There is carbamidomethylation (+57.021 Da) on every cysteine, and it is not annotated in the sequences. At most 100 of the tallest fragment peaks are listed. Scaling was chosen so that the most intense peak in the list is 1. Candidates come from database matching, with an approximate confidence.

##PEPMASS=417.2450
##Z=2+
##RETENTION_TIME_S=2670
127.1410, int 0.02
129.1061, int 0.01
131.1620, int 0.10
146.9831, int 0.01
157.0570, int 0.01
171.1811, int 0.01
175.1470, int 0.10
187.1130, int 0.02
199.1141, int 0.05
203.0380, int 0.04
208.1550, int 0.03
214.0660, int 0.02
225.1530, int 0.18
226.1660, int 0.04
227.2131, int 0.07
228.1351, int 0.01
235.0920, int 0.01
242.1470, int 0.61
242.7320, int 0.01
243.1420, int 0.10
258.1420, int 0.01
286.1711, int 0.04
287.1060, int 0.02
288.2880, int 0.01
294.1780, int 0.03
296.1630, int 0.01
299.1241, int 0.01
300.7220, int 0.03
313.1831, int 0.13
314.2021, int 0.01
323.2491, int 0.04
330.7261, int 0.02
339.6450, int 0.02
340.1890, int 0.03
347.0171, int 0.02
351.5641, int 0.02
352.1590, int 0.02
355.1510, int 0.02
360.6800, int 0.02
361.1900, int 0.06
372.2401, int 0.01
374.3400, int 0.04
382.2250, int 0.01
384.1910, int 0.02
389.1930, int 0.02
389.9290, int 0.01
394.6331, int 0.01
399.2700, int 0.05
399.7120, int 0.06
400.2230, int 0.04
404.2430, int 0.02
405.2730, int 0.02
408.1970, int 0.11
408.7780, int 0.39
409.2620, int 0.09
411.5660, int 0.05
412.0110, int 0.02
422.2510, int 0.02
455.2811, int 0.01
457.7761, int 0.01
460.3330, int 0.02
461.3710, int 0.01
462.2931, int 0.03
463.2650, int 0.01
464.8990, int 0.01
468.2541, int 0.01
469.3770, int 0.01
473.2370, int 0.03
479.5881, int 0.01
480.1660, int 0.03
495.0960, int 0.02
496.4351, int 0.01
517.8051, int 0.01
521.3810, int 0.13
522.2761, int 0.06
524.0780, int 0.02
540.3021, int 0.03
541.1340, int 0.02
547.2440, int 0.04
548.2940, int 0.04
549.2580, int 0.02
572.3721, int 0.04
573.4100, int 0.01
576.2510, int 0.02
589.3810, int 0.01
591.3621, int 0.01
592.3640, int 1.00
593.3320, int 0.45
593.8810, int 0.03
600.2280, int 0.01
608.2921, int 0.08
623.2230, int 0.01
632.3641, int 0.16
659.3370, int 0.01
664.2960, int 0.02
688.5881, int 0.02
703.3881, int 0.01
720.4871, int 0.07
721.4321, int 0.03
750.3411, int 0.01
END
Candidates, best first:
1. LQAVQFK - 98%
Modified residues: none
Molecular formula: C39H64N10O10
Matched intensity: 15%
Cleavages seen: 4 of 6
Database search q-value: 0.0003
Protein: Short-chain specific acyl-CoA dehydrogenase, mitochondrial (AB1Y20_011626, A0AB34IKB8)
Organism: Prymnesium parvum
Measured neutral mass: 832.475 Da
Ion assignments:
242.1470  b2
294.1780  y2
296.1630  b3-NH3
313.1831  b3
422.2510  y3
540.3021  b5
703.3881  y6-NH3

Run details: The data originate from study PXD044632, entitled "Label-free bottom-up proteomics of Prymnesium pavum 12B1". Sample species: Prymnesium parvum. Sample conditions: strain: 12B1; material: lyophilized cell pellet; extract: tryptic peptides (urea/SDS lysate). Enzyme used for proteolysis: trypsin. The mass spectrometer used was Orbitrap Fusion, with CID as the fragmentation method.